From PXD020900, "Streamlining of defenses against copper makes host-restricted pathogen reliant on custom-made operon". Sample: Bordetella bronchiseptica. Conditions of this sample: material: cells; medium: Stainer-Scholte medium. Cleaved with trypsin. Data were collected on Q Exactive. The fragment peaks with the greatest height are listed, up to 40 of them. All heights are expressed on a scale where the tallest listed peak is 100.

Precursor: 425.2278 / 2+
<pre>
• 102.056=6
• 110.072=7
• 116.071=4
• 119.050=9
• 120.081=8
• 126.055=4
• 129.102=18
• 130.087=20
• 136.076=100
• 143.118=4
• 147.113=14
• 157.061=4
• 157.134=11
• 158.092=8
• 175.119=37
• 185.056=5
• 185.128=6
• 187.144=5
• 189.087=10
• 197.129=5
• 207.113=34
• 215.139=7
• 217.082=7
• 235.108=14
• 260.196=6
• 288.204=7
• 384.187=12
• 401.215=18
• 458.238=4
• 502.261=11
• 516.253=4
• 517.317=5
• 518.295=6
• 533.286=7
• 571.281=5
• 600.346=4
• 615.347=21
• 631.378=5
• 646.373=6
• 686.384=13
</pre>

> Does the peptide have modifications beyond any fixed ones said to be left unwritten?
No.

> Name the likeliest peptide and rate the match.
YALTPER
Certainty: 0.99

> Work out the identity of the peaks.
[(136.076, "Imm-Y"), (175.119, "y1"), (207.113, "a2"), (615.347, "y5"), (401.215, "y3"), (235.108, "b2"), (686.384, "y6"), (384.187, "y3-NH3"), (157.134, "int. AL-CO"), (502.261, "y4"), (158.092, "y1-NH3"), (215.139, "int. LT"), (102.056, "Imm-E"), (185.128, "int. AL"), (197.129, "int. LT-H2O"), (187.144, "int. LT-CO")]

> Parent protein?
Phosphoribosylformylglycinamidine synthase (purL, A0A0H3LLV3), residues 114 to 120.

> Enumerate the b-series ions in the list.
b2.

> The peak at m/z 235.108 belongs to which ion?
What appears at m/z 235.108 is b2, namely the first 2 residues (YA), charge 1+.

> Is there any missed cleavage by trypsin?
Missed sites: 0.